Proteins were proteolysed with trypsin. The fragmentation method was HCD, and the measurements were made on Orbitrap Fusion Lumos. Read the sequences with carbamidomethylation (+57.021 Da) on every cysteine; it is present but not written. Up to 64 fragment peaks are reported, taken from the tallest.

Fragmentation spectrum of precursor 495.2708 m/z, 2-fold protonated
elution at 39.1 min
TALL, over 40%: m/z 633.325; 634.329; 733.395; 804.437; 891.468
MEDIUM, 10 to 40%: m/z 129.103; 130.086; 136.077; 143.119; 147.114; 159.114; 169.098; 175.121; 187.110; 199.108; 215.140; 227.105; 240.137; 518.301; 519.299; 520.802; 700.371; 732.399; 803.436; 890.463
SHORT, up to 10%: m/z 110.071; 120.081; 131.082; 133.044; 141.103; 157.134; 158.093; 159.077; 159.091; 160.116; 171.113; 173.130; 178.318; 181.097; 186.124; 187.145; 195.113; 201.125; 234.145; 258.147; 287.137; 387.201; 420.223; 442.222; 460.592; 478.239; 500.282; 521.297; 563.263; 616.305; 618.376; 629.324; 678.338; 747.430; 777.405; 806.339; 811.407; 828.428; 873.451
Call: VSAVDTIQ[+0.9840]R
Estimated probability: 99%
Modified residues: deamidation on Q8 | Calculated monoisotopic mass: 988.5189 Da | Observed mass: 988.527 Da
Marked peaks: y1-NH3+ at 158.09, a2+ at 159.11, a2+ M+1 at 160.12, b2-H2O+ at 169.10, y1+ at 175.12, b2+ at 187.11, b3-H2O+ at 240.14, b3+ at 258.15, y2-NH3+ at 287.14, y4-H2O+ at 500.28, y4+ at 518.30, y5-NH3+ at 616.31, y5+ at 633.33, y6+ at 732.40, y7+ at 803.44, y8-NH3+ at 873.45, y8+ at 890.46